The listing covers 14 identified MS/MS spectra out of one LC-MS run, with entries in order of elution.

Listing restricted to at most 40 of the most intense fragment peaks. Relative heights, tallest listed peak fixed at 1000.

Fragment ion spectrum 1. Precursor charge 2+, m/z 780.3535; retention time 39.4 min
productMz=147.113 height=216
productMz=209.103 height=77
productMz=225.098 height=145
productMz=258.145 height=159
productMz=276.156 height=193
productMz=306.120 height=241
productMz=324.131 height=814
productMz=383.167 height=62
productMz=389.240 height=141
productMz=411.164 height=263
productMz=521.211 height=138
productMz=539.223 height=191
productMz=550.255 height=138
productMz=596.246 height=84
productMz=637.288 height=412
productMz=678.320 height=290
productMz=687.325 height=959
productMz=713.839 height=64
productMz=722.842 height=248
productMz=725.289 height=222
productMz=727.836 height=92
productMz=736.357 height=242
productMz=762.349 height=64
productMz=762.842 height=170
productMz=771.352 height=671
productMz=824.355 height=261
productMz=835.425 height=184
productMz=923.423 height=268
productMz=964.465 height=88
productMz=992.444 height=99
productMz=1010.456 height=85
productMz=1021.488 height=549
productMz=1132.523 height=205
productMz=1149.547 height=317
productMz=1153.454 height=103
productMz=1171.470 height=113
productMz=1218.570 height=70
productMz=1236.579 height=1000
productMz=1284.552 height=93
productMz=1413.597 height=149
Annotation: 147.113 y_1; 209.103 int(AH); 225.098 int(HS); 258.145 y_2-H2O; 276.156 y_2; 306.120 b_3-H2O; 324.131 b_3; 383.167 a_4; 389.240 y_3; 411.164 b_4; 521.211 b_5-H2O; 539.223 b_5; 550.255 y_4; 596.246 b_6; 637.288 y_5; 678.320 y_12-H2O^2; 687.325 y_12^2; 713.839 y_13-H2O^2; 722.842 y_13^2; 725.289 b_7; 736.357 y_6; 771.352 prec-H2O^2; 824.355 b_8; 835.425 y_7; 923.423 b_9; 964.465 y_8; 992.444 b_10-H2O; 1010.456 b_10; 1021.488 y_9; 1132.523 y_10-NH3; 1149.547 y_10; 1153.454 b_11-H2O; 1171.470 b_11; 1218.570 y_11-H2O; 1236.579 y_11; 1284.552 b_12; 1413.597 b_13
Potential peptides:
1) DAHSQGEVVSC[+58.0055]LEK (90%)
Measured neutral mass: 1558.692 Da

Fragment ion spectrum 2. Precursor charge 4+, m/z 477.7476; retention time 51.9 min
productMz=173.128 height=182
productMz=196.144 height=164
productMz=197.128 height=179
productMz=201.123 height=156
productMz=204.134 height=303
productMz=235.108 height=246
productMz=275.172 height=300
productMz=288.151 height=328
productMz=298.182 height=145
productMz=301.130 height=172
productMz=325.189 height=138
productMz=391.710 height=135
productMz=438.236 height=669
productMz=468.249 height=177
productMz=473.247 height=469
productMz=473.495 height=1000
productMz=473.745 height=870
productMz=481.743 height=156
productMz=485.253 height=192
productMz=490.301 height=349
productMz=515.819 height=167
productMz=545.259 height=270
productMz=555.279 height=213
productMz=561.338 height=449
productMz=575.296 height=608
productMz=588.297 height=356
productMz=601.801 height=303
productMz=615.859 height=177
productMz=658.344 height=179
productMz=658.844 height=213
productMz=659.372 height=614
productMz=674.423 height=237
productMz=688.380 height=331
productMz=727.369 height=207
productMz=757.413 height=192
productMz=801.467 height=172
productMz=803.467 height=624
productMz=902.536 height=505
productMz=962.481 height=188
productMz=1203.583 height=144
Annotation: 204.134 y_2; 235.108 int(YA); 275.172 y_3; 288.151 y_5^2; 298.182 b_5-H2O^2; 301.130 int(HY); 391.710 b_7-NH3^2; 438.236 y_4; 468.249 b_4-NH3; 473.247 prec-H2O^4; 473.495 prec-NH3^4; 473.745 prec-NH3^4 13C; 481.743 y_8^2; 485.253 int(IHYA); 555.279 y_9^2; 575.296 y_5; 601.801 b_10-H2O^2; 658.344 b_11-H2O^2; 658.844 b_11-NH3^2; 688.380 y_6; 727.369 b_12-NH3^2; 801.467 y_7; 962.481 y_8; 1203.583 b_10-NH3
Potential peptides:
1) QLKDKADFC[+58.0055]IIHYAGK (90%)
Measured neutral mass: 1906.961 Da

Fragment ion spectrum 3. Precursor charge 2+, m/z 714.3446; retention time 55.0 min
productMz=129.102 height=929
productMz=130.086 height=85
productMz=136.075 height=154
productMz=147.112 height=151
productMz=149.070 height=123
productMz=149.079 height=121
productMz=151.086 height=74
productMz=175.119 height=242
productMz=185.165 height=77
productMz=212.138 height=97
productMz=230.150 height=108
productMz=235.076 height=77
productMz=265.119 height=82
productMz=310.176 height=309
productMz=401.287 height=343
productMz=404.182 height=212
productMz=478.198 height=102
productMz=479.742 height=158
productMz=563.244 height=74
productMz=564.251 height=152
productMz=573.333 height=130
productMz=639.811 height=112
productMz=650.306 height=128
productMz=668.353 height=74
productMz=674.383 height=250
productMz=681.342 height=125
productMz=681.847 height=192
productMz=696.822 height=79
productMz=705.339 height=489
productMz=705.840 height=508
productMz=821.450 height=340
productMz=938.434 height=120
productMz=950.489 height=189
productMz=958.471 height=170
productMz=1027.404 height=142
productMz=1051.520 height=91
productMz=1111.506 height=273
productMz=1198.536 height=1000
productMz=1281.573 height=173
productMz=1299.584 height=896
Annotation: 175.119 y_1; 212.138 b_2-H2O; 230.150 b_2; 401.287 y_3; 478.198 b_4; 573.333 y_5; 650.306 y_11^2; 674.383 y_6; 705.339 prec-H2O^2; 705.840 prec-NH3^2; 821.450 y_7; 950.489 y_8; 1027.404 b_9; 1111.506 y_9; 1198.536 y_10; 1281.573 y_11-H2O; 1299.584 y_11
Potential peptides:
1) KTSC[+58.0055]EFTGDILR (90%)
Measured neutral mass: 1426.675 Da

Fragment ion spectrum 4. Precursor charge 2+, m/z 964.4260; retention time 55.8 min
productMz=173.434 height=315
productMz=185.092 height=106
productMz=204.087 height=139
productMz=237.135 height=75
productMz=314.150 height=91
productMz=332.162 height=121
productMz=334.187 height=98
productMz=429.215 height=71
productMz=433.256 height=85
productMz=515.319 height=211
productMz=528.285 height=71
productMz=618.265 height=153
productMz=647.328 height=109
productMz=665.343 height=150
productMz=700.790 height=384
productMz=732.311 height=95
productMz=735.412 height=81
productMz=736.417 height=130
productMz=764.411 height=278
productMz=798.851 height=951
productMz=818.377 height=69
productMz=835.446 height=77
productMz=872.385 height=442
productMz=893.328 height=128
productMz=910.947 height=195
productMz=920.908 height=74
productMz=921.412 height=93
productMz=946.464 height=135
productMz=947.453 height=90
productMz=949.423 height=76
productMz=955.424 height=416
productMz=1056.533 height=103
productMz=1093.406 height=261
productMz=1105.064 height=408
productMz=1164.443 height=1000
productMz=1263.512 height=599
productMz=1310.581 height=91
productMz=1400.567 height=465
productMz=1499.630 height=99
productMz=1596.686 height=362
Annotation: 185.092 b_2; 237.135 int(VH); 314.150 b_3-H2O; 332.162 b_3; 334.187 int(PVH); 429.215 b_4; 433.256 int(PVHV); 528.285 b_5; 618.265 y_5; 647.328 b_6-H2O; 665.343 b_6; 700.790 y_12^2; 732.311 y_6; 736.417 a_7; 764.411 b_7; 798.851 y_14^2; 835.446 b_8; 872.385 y_15^2; 893.328 y_7; 920.908 y_16^2; 921.412 y_16^2 13C; 955.424 prec-H2O^2; 1093.406 y_9; 1164.443 y_10; 1263.512 y_11; 1310.581 b_12; 1400.567 y_12; 1499.630 y_13; 1596.686 y_14
Potential peptides:
1) SPFPVHVAEAC[+58.0055]NPNAC[+58.0055]R (90%)
Measured neutral mass: 1926.837 Da

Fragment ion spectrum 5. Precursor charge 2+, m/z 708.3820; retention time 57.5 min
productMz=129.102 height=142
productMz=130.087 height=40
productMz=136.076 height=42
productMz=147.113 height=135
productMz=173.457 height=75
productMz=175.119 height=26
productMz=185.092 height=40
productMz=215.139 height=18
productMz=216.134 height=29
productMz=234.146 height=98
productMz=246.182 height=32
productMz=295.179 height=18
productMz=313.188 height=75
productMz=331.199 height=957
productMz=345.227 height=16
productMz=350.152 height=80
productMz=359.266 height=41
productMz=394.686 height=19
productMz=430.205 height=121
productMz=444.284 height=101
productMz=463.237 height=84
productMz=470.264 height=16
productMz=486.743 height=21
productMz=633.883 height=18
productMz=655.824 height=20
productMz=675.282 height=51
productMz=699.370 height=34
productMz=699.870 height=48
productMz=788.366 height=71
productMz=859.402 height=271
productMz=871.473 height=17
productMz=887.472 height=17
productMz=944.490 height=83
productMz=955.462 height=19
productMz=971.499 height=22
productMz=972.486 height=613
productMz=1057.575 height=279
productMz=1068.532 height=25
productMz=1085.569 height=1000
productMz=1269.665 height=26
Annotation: 129.102 y_1-H2O; 130.087 y_1-NH3; 147.113 y_1; 185.092 int(PS); 216.134 y_2-H2O; 234.146 y_2; 313.188 y_3-H2O; 331.199 y_3; 394.686 b_6^2; 430.205 b_7^2; 444.284 y_4; 486.743 b_8^2; 675.282 b_5; 699.870 prec-NH3^2; 788.366 b_6; 859.402 b_7; 944.490 a_8; 955.462 b_8-NH3; 972.486 b_8; 1057.575 a_9; 1085.569 b_9; 1269.665 b_11
Potential peptides:
1) RVC[+58.0055]EEIAIIPSK (90%)
Measured neutral mass: 1414.749 Da

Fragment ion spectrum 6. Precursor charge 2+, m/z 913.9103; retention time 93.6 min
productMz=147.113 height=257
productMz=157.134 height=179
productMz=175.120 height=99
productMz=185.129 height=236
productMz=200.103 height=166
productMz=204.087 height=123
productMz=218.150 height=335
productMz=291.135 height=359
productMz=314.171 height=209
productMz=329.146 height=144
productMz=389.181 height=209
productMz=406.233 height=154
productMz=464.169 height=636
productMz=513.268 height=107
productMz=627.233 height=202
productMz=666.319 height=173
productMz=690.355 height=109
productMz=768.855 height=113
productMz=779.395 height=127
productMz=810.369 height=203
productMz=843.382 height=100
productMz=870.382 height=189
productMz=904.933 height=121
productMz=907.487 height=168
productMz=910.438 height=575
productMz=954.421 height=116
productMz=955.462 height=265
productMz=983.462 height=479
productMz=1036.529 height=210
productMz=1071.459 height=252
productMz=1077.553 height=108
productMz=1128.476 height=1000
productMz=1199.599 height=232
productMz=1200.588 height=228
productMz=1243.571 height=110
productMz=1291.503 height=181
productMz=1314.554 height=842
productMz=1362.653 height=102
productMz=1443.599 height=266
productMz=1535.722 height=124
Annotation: 147.113 y_1; 157.134 a_2; 185.129 b_2; 200.103 int(AQ); 218.150 y_2; 329.146 int(AQE); 406.233 y_4; 513.268 b_5; 666.319 y_6; 910.438 y_8; 1071.459 y_9; 1128.476 y_10; 1314.554 y_11; 1443.599 y_12
Potential peptides:
1) ALAQEWGC[+58.0055]PFMETSAK (90%)
Measured neutral mass: 1825.806 Da

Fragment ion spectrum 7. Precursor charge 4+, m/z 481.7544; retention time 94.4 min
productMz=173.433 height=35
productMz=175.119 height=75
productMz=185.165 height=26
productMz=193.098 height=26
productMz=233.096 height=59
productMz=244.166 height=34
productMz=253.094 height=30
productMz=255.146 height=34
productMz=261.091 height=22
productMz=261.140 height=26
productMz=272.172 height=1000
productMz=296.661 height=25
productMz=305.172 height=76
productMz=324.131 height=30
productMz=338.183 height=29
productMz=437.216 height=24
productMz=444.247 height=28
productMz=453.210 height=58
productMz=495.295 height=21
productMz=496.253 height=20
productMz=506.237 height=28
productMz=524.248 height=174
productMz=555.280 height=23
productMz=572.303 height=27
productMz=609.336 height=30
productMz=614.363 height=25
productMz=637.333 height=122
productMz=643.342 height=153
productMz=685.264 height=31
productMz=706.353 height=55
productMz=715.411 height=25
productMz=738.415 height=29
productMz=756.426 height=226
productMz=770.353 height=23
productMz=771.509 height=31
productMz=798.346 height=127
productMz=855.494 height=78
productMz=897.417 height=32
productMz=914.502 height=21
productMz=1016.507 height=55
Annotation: 175.119 y_1; 233.096 int(C[+58.0055]V-CO); 253.094 int(HD); 255.146 y_2-NH3; 261.091 int(C[+58.0055]V); 272.172 y_2; 324.131 int(HDA); 338.183 b_3; 437.216 int(LHDA); 444.247 int(TVKD); 453.210 b_4; 496.253 a_5; 506.237 b_5-H2O; 524.248 b_5; 609.336 a_6; 614.363 y_5; 637.333 b_6; 715.411 y_6; 770.353 a_7; 798.346 b_7; 897.417 b_8; 914.502 y_8
Potential peptides:
1) SLHDALC[+58.0055]VLAQTVKDPR (90%)
Measured neutral mass: 1922.988 Da

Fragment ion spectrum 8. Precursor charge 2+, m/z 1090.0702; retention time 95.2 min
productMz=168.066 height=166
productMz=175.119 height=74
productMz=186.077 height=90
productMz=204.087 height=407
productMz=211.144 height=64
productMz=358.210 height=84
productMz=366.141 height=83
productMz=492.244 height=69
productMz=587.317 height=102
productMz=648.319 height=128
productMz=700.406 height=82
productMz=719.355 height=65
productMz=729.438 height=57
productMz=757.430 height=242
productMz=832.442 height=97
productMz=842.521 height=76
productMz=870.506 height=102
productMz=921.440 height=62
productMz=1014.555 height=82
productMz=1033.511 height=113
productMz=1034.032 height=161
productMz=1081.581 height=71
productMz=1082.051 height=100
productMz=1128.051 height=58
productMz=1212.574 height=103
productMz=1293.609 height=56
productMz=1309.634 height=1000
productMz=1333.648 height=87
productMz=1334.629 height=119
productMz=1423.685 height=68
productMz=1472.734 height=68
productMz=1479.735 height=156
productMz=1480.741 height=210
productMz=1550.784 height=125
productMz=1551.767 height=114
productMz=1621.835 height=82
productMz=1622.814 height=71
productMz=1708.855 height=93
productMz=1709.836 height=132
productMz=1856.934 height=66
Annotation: 175.119 y_1; 211.144 b_2; 358.210 int(PIF); 587.317 int(PIFSAA); 648.319 y_5; 700.406 b_7; 719.355 y_6; 729.438 a_8; 757.430 b_8; 832.442 y_7; 842.521 a_9; 870.506 b_9; 1033.511 y_19^2; 1081.581 prec-NH3^2; 1212.574 y_10; 1309.634 y_11; 1479.735 y_13; 1480.741 y_13 13C; 1550.784 y_14; 1551.767 y_14 13C; 1621.835 y_15; 1622.814 y_15 13C; 1708.855 y_16; 1709.836 y_16 13C
Potential peptides:
1) IPIFSAAGLPHNEIAAQIC[+58.0055]R (90%)
Measured neutral mass: 2178.126 Da

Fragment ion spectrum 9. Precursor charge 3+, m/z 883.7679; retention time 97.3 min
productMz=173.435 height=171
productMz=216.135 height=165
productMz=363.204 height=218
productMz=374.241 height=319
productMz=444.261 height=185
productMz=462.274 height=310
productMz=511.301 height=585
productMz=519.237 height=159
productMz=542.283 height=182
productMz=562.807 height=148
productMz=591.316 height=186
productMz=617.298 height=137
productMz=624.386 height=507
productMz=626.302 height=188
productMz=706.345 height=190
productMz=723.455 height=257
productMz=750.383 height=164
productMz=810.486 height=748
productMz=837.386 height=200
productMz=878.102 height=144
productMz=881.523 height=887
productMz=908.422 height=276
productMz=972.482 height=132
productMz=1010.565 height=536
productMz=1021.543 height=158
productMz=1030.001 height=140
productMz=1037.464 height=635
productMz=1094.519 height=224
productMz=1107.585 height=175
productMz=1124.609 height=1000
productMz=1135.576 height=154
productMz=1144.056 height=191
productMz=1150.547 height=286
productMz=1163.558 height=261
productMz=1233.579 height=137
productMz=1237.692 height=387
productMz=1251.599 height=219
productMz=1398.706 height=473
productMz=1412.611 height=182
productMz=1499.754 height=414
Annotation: 216.135 int(SK); 363.204 b_3; 374.241 y_3; 444.261 b_4-H2O; 462.274 b_4; 511.301 y_4; 519.237 b_9^2; 562.807 y_10^2; 591.316 b_5; 617.298 b_11-H2O^2; 624.386 y_5; 626.302 b_11^2; 706.345 b_6; 723.455 y_6; 750.383 y_13^2; 810.486 y_7; 837.386 b_7; 878.102 prec-NH3^3; 881.523 y_8; 908.422 b_8; 972.482 y_17^2; 1010.565 y_9; 1030.001 y_18^2; 1037.464 b_9; 1094.519 y_19^2; 1107.585 y_10-NH3; 1124.609 y_10; 1144.056 y_20^2; 1150.547 b_10; 1233.579 b_11-H2O; 1237.692 y_11; 1251.599 b_11; 1398.706 y_12; 1412.611 b_12; 1499.754 y_13
Potential peptides:
1) FSKVEDMAELTC[+58.0055]LNEASVLHNLK (90%)
Measured neutral mass: 2648.282 Da

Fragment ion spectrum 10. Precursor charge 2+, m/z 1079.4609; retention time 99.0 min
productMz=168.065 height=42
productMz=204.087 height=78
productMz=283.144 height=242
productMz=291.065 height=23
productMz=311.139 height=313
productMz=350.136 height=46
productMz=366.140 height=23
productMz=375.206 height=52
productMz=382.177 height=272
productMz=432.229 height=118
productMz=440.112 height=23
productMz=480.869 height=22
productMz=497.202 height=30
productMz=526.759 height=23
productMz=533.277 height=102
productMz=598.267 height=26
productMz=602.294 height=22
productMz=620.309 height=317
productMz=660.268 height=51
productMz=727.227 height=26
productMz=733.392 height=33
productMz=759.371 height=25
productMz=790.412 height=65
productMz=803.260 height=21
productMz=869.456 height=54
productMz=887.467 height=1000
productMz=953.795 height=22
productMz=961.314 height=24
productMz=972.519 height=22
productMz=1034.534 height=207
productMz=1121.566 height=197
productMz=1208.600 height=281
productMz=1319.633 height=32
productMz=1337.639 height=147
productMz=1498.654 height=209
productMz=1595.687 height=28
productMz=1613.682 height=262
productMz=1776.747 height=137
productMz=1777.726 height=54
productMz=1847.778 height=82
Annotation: 283.144 a_2; 291.065 int(C[+58.0055]E); 311.139 b_2; 350.136 int(AYD); 375.206 y_3; 382.177 b_3; 432.229 y_4; 440.112 int(YDC[+58.0055]); 497.202 int(FAYD); 533.277 y_5; 602.294 y_6-H2O; 620.309 y_6; 660.268 b_5; 733.392 y_7; 790.412 y_8; 869.456 y_9-H2O; 887.467 y_9; 1034.534 y_10; 1121.566 y_11; 1208.600 y_12; 1319.633 y_13-H2O; 1337.639 y_13; 1498.654 y_14; 1595.687 y_15-H2O; 1613.682 y_15; 1776.747 y_16; 1777.726 y_16 13C; 1847.778 y_17
Potential peptides:
1) YFAYDC[+58.0055]ESSFPGISTGPMK (90%)
Measured neutral mass: 2156.907 Da

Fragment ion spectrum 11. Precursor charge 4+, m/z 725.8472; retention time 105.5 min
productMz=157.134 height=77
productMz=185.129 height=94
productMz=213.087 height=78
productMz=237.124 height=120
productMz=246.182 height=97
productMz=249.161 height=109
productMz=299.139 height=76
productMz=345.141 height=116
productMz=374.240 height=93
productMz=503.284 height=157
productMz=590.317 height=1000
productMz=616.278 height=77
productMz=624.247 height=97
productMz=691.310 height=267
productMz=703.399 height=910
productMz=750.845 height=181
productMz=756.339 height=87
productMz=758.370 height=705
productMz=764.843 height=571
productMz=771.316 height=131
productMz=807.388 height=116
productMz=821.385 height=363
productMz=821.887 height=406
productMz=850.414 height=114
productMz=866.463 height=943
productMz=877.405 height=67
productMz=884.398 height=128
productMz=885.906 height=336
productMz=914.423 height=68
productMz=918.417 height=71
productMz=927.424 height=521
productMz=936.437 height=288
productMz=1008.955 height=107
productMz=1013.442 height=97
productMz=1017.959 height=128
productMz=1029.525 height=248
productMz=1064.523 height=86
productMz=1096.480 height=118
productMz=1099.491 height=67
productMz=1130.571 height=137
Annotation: 157.134 a_2; 185.129 b_2; 213.087 int(DP); 246.182 y_2; 345.141 int(SEQ); 374.240 y_3; 503.284 y_4; 590.317 y_5; 624.247 int(PHLC[+58.0055]D); 691.310 b_12^2; 703.399 y_6; 758.370 b_7; 764.843 b_13^2; 771.316 int(PHLC[+58.0055]DF); 821.385 b_14^2; 821.887 b_14^2 13C; 866.463 y_7; 885.906 b_15^2; 927.424 b_16-H2O^2; 936.437 b_16^2; 1008.955 b_17-H2O^2; 1017.959 b_17^2; 1029.525 y_8; 1099.491 b_18^2; 1130.571 y_9
Potential peptides:
1) LATDKNDPHLC[+58.0055]DFIETYYLSEQVK (90%)
Measured neutral mass: 2899.360 Da

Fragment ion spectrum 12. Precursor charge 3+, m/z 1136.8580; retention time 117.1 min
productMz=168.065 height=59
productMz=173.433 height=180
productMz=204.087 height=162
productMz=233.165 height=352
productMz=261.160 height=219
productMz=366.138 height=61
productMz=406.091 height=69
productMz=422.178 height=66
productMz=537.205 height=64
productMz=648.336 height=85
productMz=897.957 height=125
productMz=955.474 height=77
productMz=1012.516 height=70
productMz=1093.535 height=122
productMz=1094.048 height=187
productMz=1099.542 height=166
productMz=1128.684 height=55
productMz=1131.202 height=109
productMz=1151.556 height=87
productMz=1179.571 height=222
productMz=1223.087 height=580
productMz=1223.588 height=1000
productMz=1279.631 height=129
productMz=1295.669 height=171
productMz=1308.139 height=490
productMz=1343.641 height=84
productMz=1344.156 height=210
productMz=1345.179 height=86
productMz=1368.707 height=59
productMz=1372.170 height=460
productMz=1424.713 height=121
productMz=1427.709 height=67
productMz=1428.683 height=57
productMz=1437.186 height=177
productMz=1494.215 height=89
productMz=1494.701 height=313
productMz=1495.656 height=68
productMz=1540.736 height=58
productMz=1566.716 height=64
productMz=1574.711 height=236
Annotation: 233.165 a_2; 261.160 b_2; 406.091 int(C[+58.0055]DE); 422.178 b_3; 537.205 b_4; 648.336 y_11^2; 897.957 y_15^2; 955.474 y_16^2; 1012.516 y_8; 1093.535 y_18^2; 1094.048 y_18^2 13C; 1099.542 y_9; 1179.571 y_20^2; 1223.087 y_21^2; 1223.588 y_21^2 13C; 1279.631 y_22^2; 1295.669 y_11; 1308.139 y_23^2; 1372.170 y_25^2; 1424.713 y_12; 1494.215 y_27^2; 1574.711 y_28^2
Potential peptides:
1) FLC[+58.0055]DEGAGISGDYIDRVDEPVSC[+58.0055]SYVLTIR (90%)
Measured neutral mass: 3407.552 Da

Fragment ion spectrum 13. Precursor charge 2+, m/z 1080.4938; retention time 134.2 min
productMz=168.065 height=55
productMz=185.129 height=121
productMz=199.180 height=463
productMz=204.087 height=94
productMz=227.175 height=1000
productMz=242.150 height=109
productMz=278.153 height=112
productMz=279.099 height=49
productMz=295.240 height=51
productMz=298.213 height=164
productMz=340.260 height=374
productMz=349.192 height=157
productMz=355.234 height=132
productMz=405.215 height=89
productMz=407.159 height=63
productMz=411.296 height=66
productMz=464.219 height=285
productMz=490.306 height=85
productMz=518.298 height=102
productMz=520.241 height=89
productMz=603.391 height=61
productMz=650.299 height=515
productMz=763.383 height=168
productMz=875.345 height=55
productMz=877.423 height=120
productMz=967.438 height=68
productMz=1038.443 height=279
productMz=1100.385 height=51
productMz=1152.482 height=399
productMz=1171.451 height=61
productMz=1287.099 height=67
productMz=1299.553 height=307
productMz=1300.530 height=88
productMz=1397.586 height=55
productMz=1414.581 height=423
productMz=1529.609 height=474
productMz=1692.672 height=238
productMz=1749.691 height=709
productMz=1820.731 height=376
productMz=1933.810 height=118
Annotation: 185.129 int(LA); 199.180 a_2; 227.175 b_2; 242.150 int(LAG); 278.153 y_2; 279.099 int(YD); 298.213 int(LLA); 340.260 b_3; 349.192 y_3; 355.234 int(LLAG); 405.215 int(LAGY); 407.159 int(AGYD); 411.296 b_4; 464.219 y_4; 650.299 y_5; 763.383 y_6; 875.345 y_14^2; 877.423 y_7; 1038.443 y_8; 1152.482 y_9; 1299.553 y_10; 1414.581 y_11; 1529.609 y_12; 1692.672 y_13; 1749.691 y_14; 1820.731 y_15; 1933.810 y_16
Potential peptides:
1) LLLAGYDDFNC[+58.0055]NIWDAMK (90%)
Measured neutral mass: 2158.973 Da

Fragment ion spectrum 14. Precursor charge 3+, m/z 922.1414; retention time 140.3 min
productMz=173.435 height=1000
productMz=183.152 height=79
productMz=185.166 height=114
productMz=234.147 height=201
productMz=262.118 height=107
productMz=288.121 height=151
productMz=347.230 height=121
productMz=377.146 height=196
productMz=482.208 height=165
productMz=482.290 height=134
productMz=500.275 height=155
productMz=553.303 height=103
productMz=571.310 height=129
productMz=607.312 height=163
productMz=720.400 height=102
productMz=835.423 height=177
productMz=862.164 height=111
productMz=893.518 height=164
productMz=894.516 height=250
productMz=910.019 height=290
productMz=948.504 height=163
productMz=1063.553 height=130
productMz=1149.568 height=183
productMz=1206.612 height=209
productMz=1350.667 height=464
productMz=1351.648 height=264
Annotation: 185.166 a_2; 234.147 y_2; 288.121 int(SEA); 347.230 y_3; 377.146 int(FND); 500.275 b_5; 607.312 y_5; 720.400 y_6; 835.423 y_7; 948.504 y_8; 1149.568 y_10; 1206.612 y_11; 1350.667 y_13; 1351.648 y_13 13C
Potential peptides:
1) LVSEAIAAGIFNDLGSGSNIDLC[+58.0055]VISK (90%)
Measured neutral mass: 2763.402 Da

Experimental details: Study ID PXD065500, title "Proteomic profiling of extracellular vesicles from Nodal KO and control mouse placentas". Derived from Mus musculus. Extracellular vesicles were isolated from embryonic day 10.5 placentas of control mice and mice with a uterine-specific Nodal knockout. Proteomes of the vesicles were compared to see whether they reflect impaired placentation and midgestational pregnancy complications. Recorded for this sample: material: placental extracellular vesicles; time: embryonic day 10.5; extract: size exclusion chromatography EVs, gel band. Digestion protease: trypsin. Source instrument: Orbitrap Fusion.